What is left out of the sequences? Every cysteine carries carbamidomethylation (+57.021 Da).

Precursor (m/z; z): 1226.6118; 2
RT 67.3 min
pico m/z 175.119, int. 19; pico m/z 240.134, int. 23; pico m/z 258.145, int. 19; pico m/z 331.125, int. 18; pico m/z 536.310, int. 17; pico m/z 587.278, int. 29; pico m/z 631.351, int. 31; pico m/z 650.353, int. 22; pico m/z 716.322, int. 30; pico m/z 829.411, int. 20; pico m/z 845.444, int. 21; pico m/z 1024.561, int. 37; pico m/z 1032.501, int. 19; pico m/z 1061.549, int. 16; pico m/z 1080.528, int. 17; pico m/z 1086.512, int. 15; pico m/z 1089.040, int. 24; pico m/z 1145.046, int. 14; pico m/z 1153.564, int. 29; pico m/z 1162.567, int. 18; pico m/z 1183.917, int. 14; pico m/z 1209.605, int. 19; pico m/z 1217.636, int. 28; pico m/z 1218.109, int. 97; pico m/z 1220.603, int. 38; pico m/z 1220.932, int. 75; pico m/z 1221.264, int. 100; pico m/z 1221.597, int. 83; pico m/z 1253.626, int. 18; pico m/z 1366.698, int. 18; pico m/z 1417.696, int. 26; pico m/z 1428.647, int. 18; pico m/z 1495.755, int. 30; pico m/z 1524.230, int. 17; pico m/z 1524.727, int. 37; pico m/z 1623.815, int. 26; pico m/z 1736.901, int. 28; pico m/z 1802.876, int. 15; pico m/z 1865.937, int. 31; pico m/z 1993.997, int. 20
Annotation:
536.310  y4
650.353  y5
1024.561  y8
1253.626  y10
1366.698  y11
1495.755  y12
1623.815  y13
1736.901  y14
1865.937  y15
1993.997  y16
1061.549  y17++
331.125  b3
587.278  b5
716.322  b6
829.411  b7
1086.512  b9
1428.647  b12
1802.876  b15
1032.501  b17++
1089.040  b18++
1153.564  b19++
258.145  y2-H2O
1080.528  b18-NH3++
1145.046  b19-NH3++
1218.109  prec-NH3++
Proposed peptide: SNEKQELQELNDRFANFIEK [0.99]
Calculated mass: 2451.2030 Da
Backbone bonds with an ion: 14 of 19
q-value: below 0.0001
Observed mass: 2451.209 Da
Residues whose order the peaks leave open: S1-E3, N11-D12, R13-A15

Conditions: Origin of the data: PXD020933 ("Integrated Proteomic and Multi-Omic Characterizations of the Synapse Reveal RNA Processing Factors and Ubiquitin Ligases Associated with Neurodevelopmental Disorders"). Species listed for the study: Homo sapiens and Mus musculus. The sample: strain: hiPSC-derived induced neurons; material: induced neurons; time: 3 weeks; extract: postsynaptic density fraction. The digestion used trypsin. Instrument = Q Exactive; fragmentation = HCD.